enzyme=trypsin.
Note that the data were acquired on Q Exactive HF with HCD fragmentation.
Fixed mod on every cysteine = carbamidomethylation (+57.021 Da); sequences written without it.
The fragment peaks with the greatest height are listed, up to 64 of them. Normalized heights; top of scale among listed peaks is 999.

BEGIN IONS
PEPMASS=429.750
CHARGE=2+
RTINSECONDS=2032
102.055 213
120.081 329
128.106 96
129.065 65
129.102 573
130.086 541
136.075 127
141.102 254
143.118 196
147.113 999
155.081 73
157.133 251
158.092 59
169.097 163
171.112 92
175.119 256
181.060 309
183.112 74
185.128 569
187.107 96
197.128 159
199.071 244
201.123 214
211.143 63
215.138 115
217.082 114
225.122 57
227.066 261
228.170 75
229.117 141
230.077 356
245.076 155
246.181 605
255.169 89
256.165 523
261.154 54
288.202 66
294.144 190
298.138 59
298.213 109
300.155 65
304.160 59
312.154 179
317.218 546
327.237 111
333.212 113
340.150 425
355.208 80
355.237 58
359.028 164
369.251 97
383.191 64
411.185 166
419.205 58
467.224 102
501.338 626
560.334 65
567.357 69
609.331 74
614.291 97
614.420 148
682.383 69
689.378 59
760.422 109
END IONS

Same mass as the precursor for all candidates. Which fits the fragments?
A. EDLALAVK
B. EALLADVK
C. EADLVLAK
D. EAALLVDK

A, peptide EDLALAVK.

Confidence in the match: 99%
Ions assigned: a1 102.055, y1-18 129.102, y1-17 130.086, y1 147.113, a2 217.082, b2-18 227.066, y2-18 228.170, b2 245.076, y2 246.181, internal ALA 256.165, internal LAL 298.213, internal DLA 300.155, y3 317.218, b3-18 340.150, internal LALA 369.251, b4-18 411.185, y5 501.338, y6 614.420